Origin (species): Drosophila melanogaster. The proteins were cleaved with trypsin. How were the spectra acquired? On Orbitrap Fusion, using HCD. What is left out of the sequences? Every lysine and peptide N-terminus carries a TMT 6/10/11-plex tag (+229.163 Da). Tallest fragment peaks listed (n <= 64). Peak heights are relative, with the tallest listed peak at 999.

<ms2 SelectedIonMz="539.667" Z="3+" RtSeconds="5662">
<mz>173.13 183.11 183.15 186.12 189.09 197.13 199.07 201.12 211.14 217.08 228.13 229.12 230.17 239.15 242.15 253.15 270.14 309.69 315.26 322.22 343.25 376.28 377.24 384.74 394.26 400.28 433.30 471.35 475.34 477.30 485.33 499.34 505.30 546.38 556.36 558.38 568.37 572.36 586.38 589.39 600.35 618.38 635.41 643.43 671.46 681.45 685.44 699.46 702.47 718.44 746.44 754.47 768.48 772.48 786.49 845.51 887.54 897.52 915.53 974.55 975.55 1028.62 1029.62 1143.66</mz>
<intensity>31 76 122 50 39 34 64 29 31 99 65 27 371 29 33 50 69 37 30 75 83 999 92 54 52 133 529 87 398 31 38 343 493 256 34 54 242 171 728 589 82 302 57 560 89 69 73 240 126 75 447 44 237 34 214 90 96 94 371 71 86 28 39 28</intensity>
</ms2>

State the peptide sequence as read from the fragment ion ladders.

A neutral mass of 1615.979 Da follows from the precursor at m/z 539.667 with charge 3+.

In the y series, reading runs from the C-terminus and begins at water plus a proton (19.018):
y1 376.28: +357.26 = K(+229.16)
y2 433.30: +57.02 = G
y3 546.38: +113.08 = L/I
y4 643.43: +97.05 = P
y5 772.48: +129.05 = E
From the end of the y ladder to the whole peptide (MH+): 844.51 = a stretch that the mass alone does not identify

Reading the b ions from the N-terminus, with a proton (1.007) as the start:
b1 377.24: +376.23 = F with the terminal +229.16
b2 505.30: +128.06 = Q
b3 618.38: +113.08 = L/I
b4 746.44: +128.06 = Q
b5 845.51: +99.07 = V
b6 974.55: +129.04 = E

The assignment is FQLQVEPLGK, and calculation gives its mass as 1615.970 Da. These steps cannot tell L from I.

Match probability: 0.90
Identified fragments:
376.28 y1
433.30 y2
546.38 y3
643.43 y4
322.22 y4^2
772.48 y5
377.24 b1
505.30 b2
618.38 b3
746.44 b4
845.51 b5
974.55 b6
754.47 y5-H2O
477.30 a2
718.44 a4
230.17 intact tag
975.55 b6 13C